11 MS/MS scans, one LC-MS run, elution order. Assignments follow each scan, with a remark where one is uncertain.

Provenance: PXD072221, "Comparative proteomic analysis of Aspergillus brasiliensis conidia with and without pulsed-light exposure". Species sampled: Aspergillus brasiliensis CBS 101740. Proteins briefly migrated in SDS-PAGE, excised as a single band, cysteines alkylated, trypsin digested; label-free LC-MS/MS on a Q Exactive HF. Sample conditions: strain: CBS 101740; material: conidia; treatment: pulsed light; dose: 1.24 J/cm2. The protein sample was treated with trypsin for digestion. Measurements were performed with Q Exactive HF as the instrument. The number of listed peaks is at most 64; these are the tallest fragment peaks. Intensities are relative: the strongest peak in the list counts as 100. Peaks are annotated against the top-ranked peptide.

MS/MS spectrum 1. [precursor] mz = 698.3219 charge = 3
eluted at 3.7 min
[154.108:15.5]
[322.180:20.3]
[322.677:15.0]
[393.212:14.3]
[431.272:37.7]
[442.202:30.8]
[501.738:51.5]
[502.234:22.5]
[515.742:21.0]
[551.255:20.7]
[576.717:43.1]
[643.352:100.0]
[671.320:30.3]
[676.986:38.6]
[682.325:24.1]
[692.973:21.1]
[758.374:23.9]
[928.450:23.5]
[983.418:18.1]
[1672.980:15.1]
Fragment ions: y3 +KQR = 431.27 | y5 +PD = 643.35 | y5^2 = 322.18 | y6 +D = 758.37 | b7 = 682.33 | b10^2 +SGG = 442.20 | b11^2 +F = 515.74 | b12^2 +A = 551.26 | y8-CH4SO = 928.45 | p-CH4SO^3 = 676.99
Best match: KGGQSSHSGGFASM(+15.99)DPDKQR (strong)
Matched intensity: 58%
Protein's organism: Aspergillus brasiliensis

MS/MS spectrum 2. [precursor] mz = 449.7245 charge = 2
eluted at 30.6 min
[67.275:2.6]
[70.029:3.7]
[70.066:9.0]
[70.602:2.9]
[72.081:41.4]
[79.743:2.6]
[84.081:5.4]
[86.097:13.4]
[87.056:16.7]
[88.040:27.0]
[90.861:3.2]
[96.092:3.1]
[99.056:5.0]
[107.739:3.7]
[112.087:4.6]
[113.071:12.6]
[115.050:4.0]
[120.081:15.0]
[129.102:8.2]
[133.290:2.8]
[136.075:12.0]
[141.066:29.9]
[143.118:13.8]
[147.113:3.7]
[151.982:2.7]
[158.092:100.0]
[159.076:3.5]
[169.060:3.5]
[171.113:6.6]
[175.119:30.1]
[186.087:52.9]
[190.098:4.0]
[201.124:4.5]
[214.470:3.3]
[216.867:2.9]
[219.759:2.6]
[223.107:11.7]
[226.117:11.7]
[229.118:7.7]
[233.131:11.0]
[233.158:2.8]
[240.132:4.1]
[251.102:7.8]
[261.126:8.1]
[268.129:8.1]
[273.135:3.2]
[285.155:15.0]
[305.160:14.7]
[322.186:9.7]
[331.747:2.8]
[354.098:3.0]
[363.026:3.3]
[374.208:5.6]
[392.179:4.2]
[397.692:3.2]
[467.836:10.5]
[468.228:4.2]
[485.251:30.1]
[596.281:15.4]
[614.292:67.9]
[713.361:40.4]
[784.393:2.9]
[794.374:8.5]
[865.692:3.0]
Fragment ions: y1 +R = 175.12 | y2 +F = 322.19 | y3 +Y = 485.25 | y4 +E = 614.29 | y5 +V = 713.36 | y6 +A = 784.39 | b2 +NA = 186.09 | b3 +V = 285.16 | y2-NH3 = 305.16 | y3-NH3 = 468.23 | y4-H2O = 596.28 | b2-NH3 = 169.06 | b3-NH3 = 268.13 | a1 = 87.06 | a2 = 158.09 | internal-AV-CO = 143.12 | internal-AV = 171.11 | internal-VE-CO = 201.12 | internal-VE = 229.12 | internal-VEY = 392.18 | imm V = 72.08 | imm R-NH3 = 112.09 | imm F = 120.08 | imm Y = 136.08
Best match: NAVEYFR (very strong)
Matched intensity: 67%
Protein's organism: Aspergillus brasiliensis

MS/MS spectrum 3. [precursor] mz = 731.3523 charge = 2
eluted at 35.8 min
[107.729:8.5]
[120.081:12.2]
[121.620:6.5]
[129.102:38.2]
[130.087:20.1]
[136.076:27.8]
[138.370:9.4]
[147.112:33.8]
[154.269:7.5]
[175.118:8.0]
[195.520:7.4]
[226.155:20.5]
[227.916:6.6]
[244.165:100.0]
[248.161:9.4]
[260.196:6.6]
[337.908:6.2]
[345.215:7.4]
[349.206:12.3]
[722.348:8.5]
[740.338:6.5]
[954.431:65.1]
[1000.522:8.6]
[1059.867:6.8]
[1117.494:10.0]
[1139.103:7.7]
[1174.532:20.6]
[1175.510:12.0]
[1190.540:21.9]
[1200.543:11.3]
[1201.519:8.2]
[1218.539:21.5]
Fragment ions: y1 +K = 147.11 | y2 +P = 244.17 | y3 +T = 345.22 | b6 = 740.34 | b8 +VD = 954.43 | b9 +Y = 1117.49 | b10 +T = 1218.54 | y1-H2O = 129.10 | y1-NH3 = 130.09 | y2-H2O = 226.16 | b10-H2O = 1200.54 | b10-NH3 = 1201.52 | a10 = 1190.54 | p-H2O^2 = 722.35 | imm F = 120.08 | imm Y = 136.08
Best match: GDRFYTVDYTPK (strong)
Matched intensity: 74%
Protein's organism: Aspergillus brasiliensis

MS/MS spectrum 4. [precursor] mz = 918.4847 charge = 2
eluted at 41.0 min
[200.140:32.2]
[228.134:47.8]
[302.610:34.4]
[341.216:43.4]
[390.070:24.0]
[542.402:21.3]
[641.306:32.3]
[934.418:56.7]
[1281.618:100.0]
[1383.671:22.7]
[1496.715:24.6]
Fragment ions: y9 = 934.42 | y12 +PHI = 1281.62 | y12^2 = 641.31 | b2 +NL = 228.13 | b3 +I = 341.22 | a2 = 200.14
Best match: NLILTPHIGGSTEEAQR (strong)
Matched intensity: 71%
Protein's organism: Aspergillus brasiliensis

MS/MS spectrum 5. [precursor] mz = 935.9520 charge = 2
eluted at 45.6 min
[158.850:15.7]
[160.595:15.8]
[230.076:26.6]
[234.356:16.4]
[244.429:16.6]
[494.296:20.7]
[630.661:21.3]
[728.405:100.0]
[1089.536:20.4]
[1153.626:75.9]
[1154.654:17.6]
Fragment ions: y4 = 494.30 | y6 +PH = 728.41 | y10 = 1153.63 | b3 +GGD = 230.08
Best match: GGDASTDNPTNIPHFLSK (weak)

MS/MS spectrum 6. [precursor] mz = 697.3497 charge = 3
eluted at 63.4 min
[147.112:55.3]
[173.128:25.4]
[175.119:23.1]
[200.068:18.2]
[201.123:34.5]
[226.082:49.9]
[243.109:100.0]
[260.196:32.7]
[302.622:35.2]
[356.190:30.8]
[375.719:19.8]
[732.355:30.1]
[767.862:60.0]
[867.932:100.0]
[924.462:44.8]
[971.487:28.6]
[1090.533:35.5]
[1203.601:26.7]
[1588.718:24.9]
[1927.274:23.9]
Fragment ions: y1 +K = 147.11 | y2 +L = 260.20 | y9 = 1090.53 | y10 +I = 1203.60 | y12^2 +EM = 732.36 | y13^2 +A = 767.86 | y15^2 +SL = 867.93 | y16^2 +I = 924.46 | b2 +NQ = 243.11 | b3 +I = 356.19 | y8-H2O = 971.49 | b2-NH3 = 226.08 | internal-IS-CO = 173.13 | internal-IS = 201.12
Best match: NQISLAEMITERDEEALK (strong)
Matched intensity: 82%
Protein's organism: Aspergillus brasiliensis

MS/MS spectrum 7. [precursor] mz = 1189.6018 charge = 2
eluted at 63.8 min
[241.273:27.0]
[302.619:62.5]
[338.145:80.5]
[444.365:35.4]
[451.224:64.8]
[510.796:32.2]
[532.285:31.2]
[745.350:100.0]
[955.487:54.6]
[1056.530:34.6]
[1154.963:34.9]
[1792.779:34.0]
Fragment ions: y6 = 745.35 | y8 +PI = 955.49 | y9 +T = 1056.53 | b3 +EAH = 338.15 | b4 +L = 451.22 | b5-H2O = 532.29
Best match: EAHLVEGTAAETITPIPYDTHI (weak)

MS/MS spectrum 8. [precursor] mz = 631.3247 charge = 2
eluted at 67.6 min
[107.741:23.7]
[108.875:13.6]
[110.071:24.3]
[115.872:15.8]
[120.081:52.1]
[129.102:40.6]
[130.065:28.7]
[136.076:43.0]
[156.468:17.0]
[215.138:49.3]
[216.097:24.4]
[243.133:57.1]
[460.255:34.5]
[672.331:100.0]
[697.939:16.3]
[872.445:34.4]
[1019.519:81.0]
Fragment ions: y4 = 460.26 | y6 +PD = 672.33 | y8 +SL = 872.45 | y9 +F = 1019.52 | b2 +IE = 243.13 | a2 = 215.14 | imm F = 120.08
Best match: IEFSLPDVEGR (strong)
Matched intensity: 62%
Protein's organism: Aspergillus brasiliensis

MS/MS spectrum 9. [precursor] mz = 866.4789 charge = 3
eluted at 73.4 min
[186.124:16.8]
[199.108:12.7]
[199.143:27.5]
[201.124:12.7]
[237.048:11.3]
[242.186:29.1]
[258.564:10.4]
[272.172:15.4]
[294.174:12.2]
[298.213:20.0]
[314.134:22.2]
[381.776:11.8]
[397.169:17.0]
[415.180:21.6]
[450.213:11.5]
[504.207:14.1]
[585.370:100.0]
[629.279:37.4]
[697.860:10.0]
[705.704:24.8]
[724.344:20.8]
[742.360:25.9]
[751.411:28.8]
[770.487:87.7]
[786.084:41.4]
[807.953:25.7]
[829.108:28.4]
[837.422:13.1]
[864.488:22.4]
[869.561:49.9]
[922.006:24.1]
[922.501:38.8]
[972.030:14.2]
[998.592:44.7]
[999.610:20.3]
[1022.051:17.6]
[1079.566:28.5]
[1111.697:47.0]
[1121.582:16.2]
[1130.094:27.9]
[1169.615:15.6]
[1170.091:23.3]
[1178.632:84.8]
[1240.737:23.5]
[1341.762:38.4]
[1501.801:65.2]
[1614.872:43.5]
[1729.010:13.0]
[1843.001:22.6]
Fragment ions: y5 = 585.37 | y7 +GK = 770.49 | y8 +V = 869.56 | y9 +E = 998.59 | y10 +L = 1111.70 | y11 +E = 1240.74 | y12 +T = 1341.76 | y13 +C(+57.02) = 1501.80 | y13^2 = 751.41 | y14 +L = 1614.87 | y14^2 = 807.95 | y15^2 +L = 864.49 | y16 +D = 1843.00 | y16^2 = 922.01 | y18^2 +TV = 1022.05 | y19^2 +D = 1079.57 | y20^2 +T = 1130.09 | y21^2 +P = 1178.63 | y21^3 = 786.08 | b2 +IK = 242.19 | y3-H2O^2 = 186.12 | y20-NH3^2 = 1121.58 | y21-H2O^2 = 1169.62 | y21-NH3^2 = 1170.09 | internal-PT = 199.11 | internal-TV = 201.12 | internal-PTD = 314.13 | internal-PTDT = 415.18 | internal-PTDTVD = 629.28 | y16^2 13C = 922.50
Best match: IKPTDTVDLLC(+57.02)TELEVGKPVTLR (very strong)
Matched intensity: 77%
Protein's organism: Aspergillus brasiliensis

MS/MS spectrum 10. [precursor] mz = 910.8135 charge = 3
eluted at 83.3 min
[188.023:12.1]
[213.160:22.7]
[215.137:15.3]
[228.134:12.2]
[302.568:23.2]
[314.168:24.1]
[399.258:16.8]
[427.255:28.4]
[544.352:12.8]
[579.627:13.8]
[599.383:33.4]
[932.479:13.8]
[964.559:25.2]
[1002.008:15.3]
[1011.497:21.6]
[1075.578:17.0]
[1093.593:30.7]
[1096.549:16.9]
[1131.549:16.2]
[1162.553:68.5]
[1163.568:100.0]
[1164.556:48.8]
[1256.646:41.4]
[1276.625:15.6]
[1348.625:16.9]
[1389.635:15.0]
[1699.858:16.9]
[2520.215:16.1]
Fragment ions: y5 = 599.38 | y8 +HVE = 964.56 | y9 +E = 1093.59 | y10 +Y = 1256.65 | y14 = 1699.86 | b3 +AIE = 314.17 | b4 +L = 427.26 | b18^2 = 1002.01 | y9-H2O = 1075.58 | a4 = 399.26
Best match: AIELLAVSAYDNTIYEHVEPLLTR (strong)
Matched intensity: 35%
Protein's organism: Aspergillus brasiliensis

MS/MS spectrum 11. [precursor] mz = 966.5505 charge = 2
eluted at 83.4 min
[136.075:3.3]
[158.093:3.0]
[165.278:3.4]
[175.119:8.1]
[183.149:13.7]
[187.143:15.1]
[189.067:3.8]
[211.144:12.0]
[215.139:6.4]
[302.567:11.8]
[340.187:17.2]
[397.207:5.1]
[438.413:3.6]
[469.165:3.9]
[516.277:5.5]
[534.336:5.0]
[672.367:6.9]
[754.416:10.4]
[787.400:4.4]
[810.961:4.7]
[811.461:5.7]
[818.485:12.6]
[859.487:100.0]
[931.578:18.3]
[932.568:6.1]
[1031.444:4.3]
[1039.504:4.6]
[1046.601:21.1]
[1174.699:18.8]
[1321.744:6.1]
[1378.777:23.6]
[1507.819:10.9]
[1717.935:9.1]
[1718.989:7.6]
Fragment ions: y1 +R = 175.12 | y4 +FVL = 534.34 | y7 +GNI = 818.49 | y8 +L = 931.58 | y9 +D = 1046.60 | y10 +K = 1174.70 | y11 +F = 1321.74 | y12 +G = 1378.78 | y13 +E = 1507.82 | y13^2 = 754.42 | y14^2 +L = 810.96 | y15 +P = 1717.94 | y15^2 = 859.49 | b2 +TL = 215.14 | y1-NH3 = 158.09 | a2 = 187.14 | internal-LP-CO = 183.15 | internal-LP = 211.14 | internal-PLE = 340.19 | internal-PLEG = 397.21 | internal-PLEGFK = 672.37 | y14^2 13C = 811.46
Best match: TLPLEGFKDLGNIFVLR (very strong)
Matched intensity: 84%
Protein's organism: Aspergillus brasiliensis